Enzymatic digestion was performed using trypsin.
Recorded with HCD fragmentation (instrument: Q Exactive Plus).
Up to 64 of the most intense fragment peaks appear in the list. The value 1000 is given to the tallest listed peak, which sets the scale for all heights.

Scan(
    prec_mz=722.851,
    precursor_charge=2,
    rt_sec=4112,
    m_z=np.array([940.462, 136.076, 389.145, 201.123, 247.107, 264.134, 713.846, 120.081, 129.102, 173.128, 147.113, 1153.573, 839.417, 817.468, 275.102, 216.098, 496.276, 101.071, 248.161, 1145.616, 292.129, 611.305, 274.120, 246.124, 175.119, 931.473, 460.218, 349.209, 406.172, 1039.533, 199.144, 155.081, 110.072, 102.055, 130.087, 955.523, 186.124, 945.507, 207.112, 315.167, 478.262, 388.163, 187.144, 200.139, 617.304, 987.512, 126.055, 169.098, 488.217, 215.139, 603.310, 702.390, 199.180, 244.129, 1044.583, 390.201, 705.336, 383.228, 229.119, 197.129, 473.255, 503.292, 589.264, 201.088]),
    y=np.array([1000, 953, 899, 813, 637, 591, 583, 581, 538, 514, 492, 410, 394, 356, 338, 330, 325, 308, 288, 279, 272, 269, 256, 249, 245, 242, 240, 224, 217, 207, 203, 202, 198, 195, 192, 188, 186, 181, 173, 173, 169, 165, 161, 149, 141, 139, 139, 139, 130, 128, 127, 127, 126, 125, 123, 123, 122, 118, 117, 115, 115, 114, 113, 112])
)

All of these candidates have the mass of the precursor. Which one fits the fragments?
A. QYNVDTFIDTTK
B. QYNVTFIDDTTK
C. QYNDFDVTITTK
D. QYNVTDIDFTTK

Final answer: D, QYNVTDIDFTTK. Number of matched b and y ions: 8 for A, 9 for B, 7 for C and 11 for D.

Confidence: near certain, 99%
Matched peaks: 940.462 y8; 136.076 imm Y; 389.145 b3-NH3; 201.123 internal-VT; 264.134 a2; 713.846 precursor-H2O++; 120.081 imm F; 129.102 y1-H2O; 173.128 internal-VT-CO; 147.113 y1; 1153.573 y10; 839.417 y7; 275.102 b2-NH3; 496.276 y4; 101.071 a1; 248.161 y2; 292.129 b2; 611.305 y5; 274.120 b2-H2O; 349.209 y3; 406.172 b3; 1039.533 y9; 130.087 y1-NH3; 315.167 internal-NVT; 478.262 y4-H2O; 388.163 b3-H2O; 488.217 b4-NH3; 229.119 internal-DI; 589.264 b5-NH3